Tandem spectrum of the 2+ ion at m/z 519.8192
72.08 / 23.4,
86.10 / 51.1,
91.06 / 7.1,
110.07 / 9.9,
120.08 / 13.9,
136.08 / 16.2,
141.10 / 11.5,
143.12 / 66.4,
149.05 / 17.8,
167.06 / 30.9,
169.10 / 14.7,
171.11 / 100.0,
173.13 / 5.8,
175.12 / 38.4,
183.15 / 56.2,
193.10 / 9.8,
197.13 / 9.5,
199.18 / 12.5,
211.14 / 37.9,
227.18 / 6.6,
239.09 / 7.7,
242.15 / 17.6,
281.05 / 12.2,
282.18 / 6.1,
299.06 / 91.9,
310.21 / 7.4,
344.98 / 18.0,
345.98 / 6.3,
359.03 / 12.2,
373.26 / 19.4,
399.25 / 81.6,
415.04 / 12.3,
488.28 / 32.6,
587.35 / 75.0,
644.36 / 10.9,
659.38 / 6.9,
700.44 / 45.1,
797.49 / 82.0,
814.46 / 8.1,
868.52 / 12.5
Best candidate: GLAPLVDVVR
Confidence in the match: 99%
Explained intensity: 70%
Bonds covered: 7 of 9
Order taken from the database: G1-L2
Matched peaks:
171.11	b2
797.49	y7
399.25	y7++
587.35	y5
143.12	a2
183.15	int(PL-CO)
86.10	L/I immonium
700.44	y6
175.12	y1
211.14	int(PL)
488.28	y4
72.08	V immonium
373.26	y3
242.15	b3
169.10	int(AP)
868.52	y8
141.10	int(AP-CO)
310.21	int(PLV)
282.18	int(LAP)

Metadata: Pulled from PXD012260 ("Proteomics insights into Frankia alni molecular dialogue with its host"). Sample organism: Frankia alni ACN14a. Conditions of this sample: strain: ACN14a. Proteins were digested with trypsin. Data acquired on Q Exactive.